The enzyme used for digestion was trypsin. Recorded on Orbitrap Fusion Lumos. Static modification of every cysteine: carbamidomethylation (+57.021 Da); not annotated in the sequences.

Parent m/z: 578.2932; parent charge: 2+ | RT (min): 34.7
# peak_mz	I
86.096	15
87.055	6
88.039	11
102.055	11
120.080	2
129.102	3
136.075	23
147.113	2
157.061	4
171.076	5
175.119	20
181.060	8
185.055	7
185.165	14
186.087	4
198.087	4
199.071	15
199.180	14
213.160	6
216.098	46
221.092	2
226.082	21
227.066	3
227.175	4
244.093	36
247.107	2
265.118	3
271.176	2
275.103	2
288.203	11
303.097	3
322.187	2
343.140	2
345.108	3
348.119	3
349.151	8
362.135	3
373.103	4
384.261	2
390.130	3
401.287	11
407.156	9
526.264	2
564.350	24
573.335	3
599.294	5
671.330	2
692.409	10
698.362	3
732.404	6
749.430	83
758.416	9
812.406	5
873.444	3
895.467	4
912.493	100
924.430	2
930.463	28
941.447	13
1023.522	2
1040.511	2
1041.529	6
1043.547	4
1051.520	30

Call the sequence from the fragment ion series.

The neutral mass of the precursor (m/z 578.2932, 2+) is 1154.572 Da.

y-ion series, C-terminus onward, starting at 19.018 (water plus a proton):
y1 175.119: +156.101 = R
y2 288.203: +113.084 = L/I
y3 401.287: +113.084 = L/I
y4 564.350: +163.063 = Y
y5 692.409: +128.059 = Q
y6 749.430: +57.021 = G
y7 912.493: +163.063 = Y
y8 1041.529: +129.036 = E
Interval from the last y ion to the full peptide (MH+): 114.05 = N

b ladder, read from the N-terminal end, beginning with a proton (1.007):
b2 244.093: +243.086 = possibly D + Q, or E + N, or G + W
b3 407.156: +163.063 = Y

Calculated mass 1154.572 Da; matched peptide NEYGQYLLR. The ladders do not distinguish L from I.

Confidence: very strong
Peaks accounted for:
| m/z | ion |
|---|---|
| 86.096 | imm(L/I) |
| 87.055 | a1 |
| 102.055 | imm(E) |
| 136.075 | imm(Y) |
| 175.119 | y1 |
| 186.087 | int. GQ |
| 199.180 | int. LL-CO |
| 216.098 | a2 |
| 221.092 | int. YG |
| 226.082 | b2-H2O |
| 227.066 | b2-NH3 |
| 227.175 | int. LL |
| 244.093 | b2 |
| 271.176 | y2-NH3 |
| 288.203 | y2 |
| 349.151 | int. YGQ |
| 384.261 | y3-NH3 |
| 390.130 | b3-NH3 |
| 401.287 | y3 |
| 407.156 | b3 |
| 564.350 | y4 |
| 692.409 | y5 |
| 732.404 | y6-NH3 |
| 749.430 | y6 |
| 895.467 | y7-NH3 |
| 912.493 | y7 |
| 1023.522 | y8-H2O |
| 1041.529 | y8 |
Apparently also in the isolation window: LVENVNYFR/2 at m/z 577.30, with b2 213.160, y2 322.187, y4 599.294, y5 698.362, y6 812.406, y7 941.447, y8 1040.511